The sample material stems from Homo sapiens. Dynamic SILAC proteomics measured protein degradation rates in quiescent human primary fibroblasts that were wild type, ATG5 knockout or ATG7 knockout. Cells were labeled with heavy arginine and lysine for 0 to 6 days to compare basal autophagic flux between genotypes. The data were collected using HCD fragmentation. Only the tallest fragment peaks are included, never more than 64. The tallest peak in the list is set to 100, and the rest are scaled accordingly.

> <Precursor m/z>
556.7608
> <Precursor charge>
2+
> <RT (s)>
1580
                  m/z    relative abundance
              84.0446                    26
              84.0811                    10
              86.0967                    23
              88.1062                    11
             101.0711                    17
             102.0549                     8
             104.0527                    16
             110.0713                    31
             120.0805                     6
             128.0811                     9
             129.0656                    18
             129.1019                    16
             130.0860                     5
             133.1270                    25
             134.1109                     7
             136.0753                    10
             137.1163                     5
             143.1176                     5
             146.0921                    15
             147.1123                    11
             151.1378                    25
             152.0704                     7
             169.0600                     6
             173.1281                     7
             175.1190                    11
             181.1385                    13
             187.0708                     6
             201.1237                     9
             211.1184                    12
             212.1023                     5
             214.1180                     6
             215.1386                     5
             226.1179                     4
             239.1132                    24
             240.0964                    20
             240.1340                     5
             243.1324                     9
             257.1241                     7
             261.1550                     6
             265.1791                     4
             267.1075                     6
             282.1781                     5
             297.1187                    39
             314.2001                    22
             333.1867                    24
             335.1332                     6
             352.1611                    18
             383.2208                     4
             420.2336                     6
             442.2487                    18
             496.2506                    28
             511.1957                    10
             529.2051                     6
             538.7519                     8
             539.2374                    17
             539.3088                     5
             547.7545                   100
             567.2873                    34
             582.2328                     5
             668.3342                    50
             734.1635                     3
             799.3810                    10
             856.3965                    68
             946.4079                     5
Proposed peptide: QQGMTAYGTR, confident, 99%
Chemical formula: C45H73N15O16S
Intensity explained: 51%
Cleavages seen: 7 of 9
Measured neutral mass: 1111.507 Da
Order not shown by the fragments: G8-T9
Ions assigned:
mz,ion
175.1190,y1+ +R
333.1867,y3+ +GT
496.2506,y4+ +Y
567.2873,y5+ +A
668.3342,y6+ +T
799.3810,y7+ +M
856.3965,y8+ +G
257.1241,b2+ +QQ
239.1132,b2-H2O+
240.0964,b2-NH3+
297.1187,b3-NH3+
529.2051,b5-NH3+
101.0711,a1+
547.7545,p-H2O++
84.0446,imm. Q-NH3
104.0527,imm. M
136.0753,imm. Y